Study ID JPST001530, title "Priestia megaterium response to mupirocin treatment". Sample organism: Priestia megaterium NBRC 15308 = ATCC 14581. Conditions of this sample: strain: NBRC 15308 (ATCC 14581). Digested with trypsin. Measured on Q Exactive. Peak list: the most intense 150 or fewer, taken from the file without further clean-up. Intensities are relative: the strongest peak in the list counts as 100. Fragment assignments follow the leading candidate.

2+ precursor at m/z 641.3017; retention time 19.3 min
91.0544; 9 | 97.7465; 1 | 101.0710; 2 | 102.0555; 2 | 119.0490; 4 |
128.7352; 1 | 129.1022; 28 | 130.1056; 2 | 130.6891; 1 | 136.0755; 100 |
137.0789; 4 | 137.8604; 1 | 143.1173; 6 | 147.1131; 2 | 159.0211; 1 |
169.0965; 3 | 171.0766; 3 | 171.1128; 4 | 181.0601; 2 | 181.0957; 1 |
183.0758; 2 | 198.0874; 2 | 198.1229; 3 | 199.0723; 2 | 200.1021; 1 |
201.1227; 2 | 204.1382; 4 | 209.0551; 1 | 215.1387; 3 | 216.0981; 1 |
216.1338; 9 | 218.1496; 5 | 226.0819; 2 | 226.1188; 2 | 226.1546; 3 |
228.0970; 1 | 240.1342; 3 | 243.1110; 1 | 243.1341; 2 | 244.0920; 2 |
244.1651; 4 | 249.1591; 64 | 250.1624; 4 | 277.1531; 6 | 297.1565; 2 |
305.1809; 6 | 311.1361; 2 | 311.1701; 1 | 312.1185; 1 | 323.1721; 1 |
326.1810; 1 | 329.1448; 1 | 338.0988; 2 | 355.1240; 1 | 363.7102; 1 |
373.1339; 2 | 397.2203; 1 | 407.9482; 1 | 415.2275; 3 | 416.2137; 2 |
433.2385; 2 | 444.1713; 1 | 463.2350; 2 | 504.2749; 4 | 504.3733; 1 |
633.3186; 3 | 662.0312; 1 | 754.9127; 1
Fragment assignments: y2+ = 218.1496; y3+ = 305.1809; y4+ = 433.2385; y5+ = 504.2749; y6+ = 633.3186; b2+ = 277.1531; y2-NH3+ = 201.1227; y4-H2O+ = 415.2275; y4-NH3+ = 416.2137; a2+ = 249.1591; QS-H2O internal = 198.0874; SK-H2O internal = 198.1229; AQ internal = 200.1021; LE-CO internal = 215.1387; QS internal = 216.0981; SK internal = 216.1338; EN-H2O internal = 226.0819; LE internal = 243.1341; EN internal = 244.0920; EAQ-H2O internal = 311.1361; EAQ internal = 329.1448; ENE-H2O internal = 355.1240; ENE internal = 373.1339; NEEA internal = 444.1713; immonium Q = 101.0710; immonium E = 102.0555; immonium Y = 136.0755; immonium Y isotope = 137.0789; a2+ isotope = 250.1624
ID: YLENEEAQSKA (99%)
Modified residues: none
Mass error: +0.3 ppm
Intensity explained: 69%
Bonds covered: 6 of 10
Protein: Phosphatidylglycerol--prolipoprotein diacylglyceryl transferase (lgt, A0A0B6AL67)
Protein positions: 267-277
Measured neutral mass: 1280.589 Da